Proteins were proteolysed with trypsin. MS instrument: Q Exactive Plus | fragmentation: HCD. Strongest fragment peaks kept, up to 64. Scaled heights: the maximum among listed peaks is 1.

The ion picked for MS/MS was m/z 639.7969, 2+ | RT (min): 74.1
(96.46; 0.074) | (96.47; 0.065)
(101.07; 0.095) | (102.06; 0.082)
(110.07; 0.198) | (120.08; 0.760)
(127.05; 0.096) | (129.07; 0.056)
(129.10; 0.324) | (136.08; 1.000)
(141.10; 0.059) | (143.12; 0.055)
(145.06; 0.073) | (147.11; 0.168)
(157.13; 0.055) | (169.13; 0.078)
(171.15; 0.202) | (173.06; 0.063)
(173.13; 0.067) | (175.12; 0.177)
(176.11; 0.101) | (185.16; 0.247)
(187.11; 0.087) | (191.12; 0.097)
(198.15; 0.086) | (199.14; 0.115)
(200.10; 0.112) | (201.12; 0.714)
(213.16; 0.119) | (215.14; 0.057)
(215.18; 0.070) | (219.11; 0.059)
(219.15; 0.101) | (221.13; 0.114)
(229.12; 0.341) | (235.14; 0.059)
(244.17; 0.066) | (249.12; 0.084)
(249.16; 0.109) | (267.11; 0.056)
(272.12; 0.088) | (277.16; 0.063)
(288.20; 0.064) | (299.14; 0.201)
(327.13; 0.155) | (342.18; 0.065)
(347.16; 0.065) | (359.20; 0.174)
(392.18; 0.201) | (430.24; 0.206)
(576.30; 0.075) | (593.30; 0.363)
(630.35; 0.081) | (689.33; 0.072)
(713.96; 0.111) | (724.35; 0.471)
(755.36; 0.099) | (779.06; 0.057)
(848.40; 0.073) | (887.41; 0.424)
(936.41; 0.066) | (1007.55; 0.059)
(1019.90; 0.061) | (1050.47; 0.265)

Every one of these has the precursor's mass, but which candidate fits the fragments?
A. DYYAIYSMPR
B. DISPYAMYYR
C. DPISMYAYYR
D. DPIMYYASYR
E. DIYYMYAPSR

Which one? E, DIYYMYAPSR. Matched b and y fragment ions: 1 for A, 3 for B, 1 for C, 1 for D and 9 for E.

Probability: 99%
Peak annotations:
mz,ion
136.08,imm Y
175.12,y1
201.12,a2
229.12,b2
249.16,internal IY-CO
277.16,internal IY
299.14,internal YY-CO
327.13,internal YY
342.18,y3-NH3
359.20,y3
392.18,b3
430.24,y4
593.30,y5
724.35,y6
887.41,y7
1050.47,y8